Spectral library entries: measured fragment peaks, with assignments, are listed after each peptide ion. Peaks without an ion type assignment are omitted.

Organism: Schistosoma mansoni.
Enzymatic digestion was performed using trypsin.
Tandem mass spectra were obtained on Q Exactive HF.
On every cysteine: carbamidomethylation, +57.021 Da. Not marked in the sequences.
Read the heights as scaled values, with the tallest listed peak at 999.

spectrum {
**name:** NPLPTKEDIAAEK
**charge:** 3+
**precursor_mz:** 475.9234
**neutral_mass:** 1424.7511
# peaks
mz 102.055 abund 164 "immonium E"
mz 129.102 abund 999 "y1-H2O"
mz 130.086 abund 382 "y1-NH3"
mz 147.113 abund 572 "y1"
mz 195.076 abund 247 "b2-NH3"
mz 212.103 abund 199 "b2"
mz 258.144 abund 300 "y2-H2O"
mz 276.155 abund 156 "y2"
mz 308.160 abund 408 "b3-NH3"
mz 325.185 abund 176 "b3"
mz 327.202 abund 129 "internal PTK"
mz 347.192 abund 300 "y3"
mz 418.229 abund 622 "y4"
mz 531.313 abund 417 "y5"
mz 571.273 abund 227 "internal PTKED"
mz 646.339 abund 402 "y6"
mz 757.371 abund 233 "y7-H2O"
mz 775.380 abund 887 "y7"
mz 903.478 abund 595 "y8"
mz 1004.525 abund 655 "y9"
mz 1101.575 abund 697 "y10"
}
Certainty: 99%

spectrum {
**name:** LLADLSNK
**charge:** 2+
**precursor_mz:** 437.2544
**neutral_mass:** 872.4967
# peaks
mz 84.081 abund 97 "immonium K-NH3"
mz 86.097 abund 999 "immonium L/I"
mz 87.055 abund 27 "immonium N"
mz 129.102 abund 145 "y1-H2O"
mz 130.086 abund 33 "y1-NH3"
mz 147.112 abund 59 "y1"
mz 173.128 abund 33 "internal LS-CO"
mz 199.180 abund 222 "a2"
mz 201.123 abund 85 "internal LS"
mz 227.175 abund 67 "b2"
mz 229.118 abund 13 "internal DL"
mz 261.155 abund 43 "y2"
mz 300.155 abund 33 "internal LAD"
mz 348.188 abund 47 "y3"
mz 461.271 abund 92 "y4"
mz 576.298 abund 43 "y5"
mz 647.335 abund 203 "y6"
mz 760.420 abund 17 "y7"
}
Certainty: 99%